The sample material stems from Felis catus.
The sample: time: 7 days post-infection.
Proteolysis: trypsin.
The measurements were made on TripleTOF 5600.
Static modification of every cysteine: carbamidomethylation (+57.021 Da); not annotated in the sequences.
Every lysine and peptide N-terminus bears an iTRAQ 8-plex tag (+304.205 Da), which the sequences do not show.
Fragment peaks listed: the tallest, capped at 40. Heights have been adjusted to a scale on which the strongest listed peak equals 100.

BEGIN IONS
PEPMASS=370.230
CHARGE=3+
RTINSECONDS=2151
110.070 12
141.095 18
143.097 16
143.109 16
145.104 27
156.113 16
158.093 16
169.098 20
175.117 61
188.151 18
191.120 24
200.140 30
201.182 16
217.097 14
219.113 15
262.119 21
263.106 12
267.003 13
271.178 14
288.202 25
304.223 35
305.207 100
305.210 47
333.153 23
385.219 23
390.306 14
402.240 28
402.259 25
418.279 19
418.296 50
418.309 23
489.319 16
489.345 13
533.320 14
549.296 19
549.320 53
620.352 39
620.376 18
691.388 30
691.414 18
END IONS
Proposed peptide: IAAFNIR (prob. 0.99)
Modified residues: only the fixed ones
Elemental formula: C44[13C]7H85N14[15N]O12
Theoretical neutral mass: 1107.6707 Da
Cleavages seen: 6 of 6
Protein: Deoxyribonuclease (A0ABI7WSF3)
Organism: Felis catus
Neutral mass: 1107.668 Da
Fragment matches:
y1-NH3: 158.093
y1: 175.117
y2-NH3: 271.178
y2: 288.202
tag ion: 305.210
int. AFN: 333.153
y3-NH3: 385.219
a1: 390.306
y3: 402.240
b1: 418.296
y4: 549.320
y5: 620.352
y6: 691.388